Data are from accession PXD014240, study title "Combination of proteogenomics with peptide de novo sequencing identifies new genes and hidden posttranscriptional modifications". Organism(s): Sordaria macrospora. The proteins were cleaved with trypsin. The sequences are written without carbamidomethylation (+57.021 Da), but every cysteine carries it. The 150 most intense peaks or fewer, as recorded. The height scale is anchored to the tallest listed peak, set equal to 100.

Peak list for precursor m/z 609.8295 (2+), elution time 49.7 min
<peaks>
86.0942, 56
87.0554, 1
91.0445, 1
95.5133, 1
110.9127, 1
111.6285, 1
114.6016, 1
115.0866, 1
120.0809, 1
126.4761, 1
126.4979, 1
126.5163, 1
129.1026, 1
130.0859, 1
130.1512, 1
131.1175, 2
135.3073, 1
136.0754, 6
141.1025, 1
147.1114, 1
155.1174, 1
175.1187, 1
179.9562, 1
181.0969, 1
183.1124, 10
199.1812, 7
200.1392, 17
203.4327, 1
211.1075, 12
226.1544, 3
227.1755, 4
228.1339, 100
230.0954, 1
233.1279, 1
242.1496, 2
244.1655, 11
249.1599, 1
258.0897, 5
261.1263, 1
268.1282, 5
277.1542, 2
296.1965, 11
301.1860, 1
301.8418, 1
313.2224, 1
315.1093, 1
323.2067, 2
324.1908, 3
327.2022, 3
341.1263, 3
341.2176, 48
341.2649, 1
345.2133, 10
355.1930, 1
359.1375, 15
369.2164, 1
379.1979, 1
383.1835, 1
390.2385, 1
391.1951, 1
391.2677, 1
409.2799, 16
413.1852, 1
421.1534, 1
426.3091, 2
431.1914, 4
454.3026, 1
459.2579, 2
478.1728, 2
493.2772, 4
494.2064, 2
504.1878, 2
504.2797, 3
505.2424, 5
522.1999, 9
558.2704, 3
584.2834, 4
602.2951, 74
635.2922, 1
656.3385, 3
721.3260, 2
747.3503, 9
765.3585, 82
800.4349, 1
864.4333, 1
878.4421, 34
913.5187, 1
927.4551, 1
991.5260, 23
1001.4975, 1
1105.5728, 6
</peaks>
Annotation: 147.11 = y1, 244.17 = y2, 345.21 = y3, 505.24 = y4, 602.30 = y5, 765.36 = y6, 383.18 = y6^2, 878.44 = y7, 991.53 = y8, 1105.57 = y9, 228.13 = b2, 341.22 = b3, 454.30 = b4, 129.10 = y1-H2O, 130.09 = y1-NH3, 226.15 = y2-H2O, 327.20 = y3-H2O, 584.28 = y5-H2O, 747.35 = y6-H2O, 211.11 = b2-NH3, 323.21 = b3-H2O, 324.19 = b3-NH3, 200.14 = a2, 313.22 = a3, 426.31 = a4, 199.18 = LI-CO internal, 227.18 = LI internal, 230.10 = PC-CO internal, 249.16 = IY-CO internal, 258.09 = PC internal, 277.15 = IY internal, 341.13 = PCT-H2O internal, 359.14 = PCT internal, 390.24 = LIY internal, 421.15 = YPC internal, 504.28 = NLIY internal, 522.20 = YPCT internal, 86.09 = immonium L/I, 87.06 = immonium N, 136.08 = immonium Y
Hits:
- INLIYPCTPK [0.99]
Elemental formula: C56H91N13O15S
Mass error: -2.8 ppm
Share of listed intensity explained: 85%
Measured neutral mass: 1217.644 Da
Stretches of unproven order: none